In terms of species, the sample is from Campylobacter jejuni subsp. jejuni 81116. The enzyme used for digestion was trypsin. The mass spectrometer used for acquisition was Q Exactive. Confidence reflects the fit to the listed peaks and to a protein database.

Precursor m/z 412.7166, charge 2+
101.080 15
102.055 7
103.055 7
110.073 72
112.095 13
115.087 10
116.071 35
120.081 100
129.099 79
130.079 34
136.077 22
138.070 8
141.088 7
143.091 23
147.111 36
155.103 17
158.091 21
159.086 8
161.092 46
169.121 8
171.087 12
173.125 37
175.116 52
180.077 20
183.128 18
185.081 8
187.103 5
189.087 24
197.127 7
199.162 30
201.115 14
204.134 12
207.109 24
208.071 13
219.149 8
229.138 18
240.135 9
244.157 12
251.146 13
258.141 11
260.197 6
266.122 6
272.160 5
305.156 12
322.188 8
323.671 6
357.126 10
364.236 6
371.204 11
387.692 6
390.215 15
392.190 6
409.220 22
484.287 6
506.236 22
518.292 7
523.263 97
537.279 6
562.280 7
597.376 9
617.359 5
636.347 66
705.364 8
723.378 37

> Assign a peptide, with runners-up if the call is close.
1. TSINSFR	0.99

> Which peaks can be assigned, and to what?
120.081 immonium F, 158.091 y1-NH3, 161.092 a2, 189.087 b2, 322.188 y2, 392.190 y3-NH3, 409.220 y3, 506.236 y4-NH3, 523.263 y4, 636.347 y5, 705.364 y6-H2O, 723.378 y6